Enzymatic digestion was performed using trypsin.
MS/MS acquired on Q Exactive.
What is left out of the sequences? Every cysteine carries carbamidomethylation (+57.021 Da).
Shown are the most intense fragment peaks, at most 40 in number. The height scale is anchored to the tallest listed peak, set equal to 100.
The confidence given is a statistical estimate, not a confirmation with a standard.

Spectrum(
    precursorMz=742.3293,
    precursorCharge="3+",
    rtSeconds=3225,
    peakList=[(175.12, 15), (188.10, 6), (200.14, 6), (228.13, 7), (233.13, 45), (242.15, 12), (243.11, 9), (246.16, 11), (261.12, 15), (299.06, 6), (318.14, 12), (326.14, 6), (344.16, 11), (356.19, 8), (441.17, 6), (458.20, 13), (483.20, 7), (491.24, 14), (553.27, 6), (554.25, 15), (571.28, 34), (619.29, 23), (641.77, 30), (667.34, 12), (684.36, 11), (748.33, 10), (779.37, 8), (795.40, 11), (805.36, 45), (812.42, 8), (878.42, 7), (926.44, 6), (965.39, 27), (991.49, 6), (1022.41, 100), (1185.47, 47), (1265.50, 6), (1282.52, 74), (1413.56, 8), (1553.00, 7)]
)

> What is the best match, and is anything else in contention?
NTQNLLQMPYGCGEQNMAR (confident, 99%)

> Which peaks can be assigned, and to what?
1022.41  y9
1282.52  y11
1185.47  y10
233.13  internal PY-CO
805.36  y7
571.28  b5
641.77  y11(2+)
965.39  y8
619.29  y5
554.25  b5-NH3
261.12  internal PY
175.12  y1
491.24  y4
458.20  b4
242.15  internal LQ
667.34  b6-NH3
318.14  internal PYG
246.16  y2
344.16  b3
684.36  b6
795.40  b7-NH3
748.33  y6
243.11  internal QN
356.19  internal QNL
1413.56  y12
812.42  b7
228.13  internal NL
483.20  y8(2+)
441.17  b4-NH3
188.10  a2
1265.50  y11-NH3
553.27  b5-H2O
326.14  b3-H2O
926.44  b8-NH3
200.14  internal NL-CO

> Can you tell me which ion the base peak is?
Ion y9 is the peak at m/z 1022.41: the last 9 residues (GCGEQNMAR), charge 1+.

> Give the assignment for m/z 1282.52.
m/z 1282.52 is y11: the last 11 residues (PYGCGEQNMAR), charge 1+.

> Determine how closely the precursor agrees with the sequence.
The calculated m/z is 742.3347, so the error is -7.3 ppm.

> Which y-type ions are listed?
y1, y2, y4, y5, y6, y7, y8, y9, y10, y11 and y12.